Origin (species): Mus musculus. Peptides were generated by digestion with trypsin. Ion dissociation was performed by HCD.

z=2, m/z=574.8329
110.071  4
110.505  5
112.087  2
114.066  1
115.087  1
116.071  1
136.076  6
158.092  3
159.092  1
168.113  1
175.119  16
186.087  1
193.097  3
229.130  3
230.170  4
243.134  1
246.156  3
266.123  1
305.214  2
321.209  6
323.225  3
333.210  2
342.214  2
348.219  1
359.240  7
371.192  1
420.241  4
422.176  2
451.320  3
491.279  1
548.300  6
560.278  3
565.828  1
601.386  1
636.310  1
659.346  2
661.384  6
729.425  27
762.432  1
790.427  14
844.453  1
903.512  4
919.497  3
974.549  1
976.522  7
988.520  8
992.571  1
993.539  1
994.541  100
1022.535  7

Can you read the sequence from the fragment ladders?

The neutral mass of the precursor (m/z 574.8329, 2+) is 1147.651 Da.

Stepping through the y ions from the C-terminus, beginning from water plus a proton (19.018):
y1 175.119: +156.101 = R
y2 246.156: +71.037 = A
y3 359.240: +113.084 = L/I
y 729.425: +370.185 = a gap of unknown composition
The gap from the last y ion to the whole peptide (MH+) is 419.23, which corresponds to D with the terminal +304.21

The b series goes from the N-terminus, and its starting value is a proton (1.007):
b1 420.241: +419.234 = D with the terminal +304.21
b 548.300: +128.059 = maybe Q, or A + G; order not shown
b 661.384: +113.084 = L/I
b 790.427: +129.043 = E
b 903.512: +113.085 = L/I
b 974.549: +71.037 = A
The whole peptide (MH+ - H2O) lies 156.10 above the last b ion, matching R

Reading, N- to C-terminus: [TMTpro]-D<gap 128.059>LELAR (unresolved stretches are given as masses). Each L may be isoleucine.

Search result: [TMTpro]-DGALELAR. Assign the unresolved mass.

128.059 Da is GA, whose residues add up to 128.059.
The whole peptide comes to 1147.652 Da, against 1147.651 measured.

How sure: very strong, 98%
Fragment annotation:
  175.12 y1
  246.16 y2
  359.24 y3
  729.43 y7
  420.24 b1
  548.30 b3
  661.38 b4
  790.43 b5
  903.51 b6
  974.55 b7
  158.09 y1-NH3
  229.13 y2-NH3
  342.21 y3-NH3
  762.43 a5
  565.83 prec-H2O(2+)
  371.19 internal GALE
  112.09 imm. R-NH3
  305.21 tag ion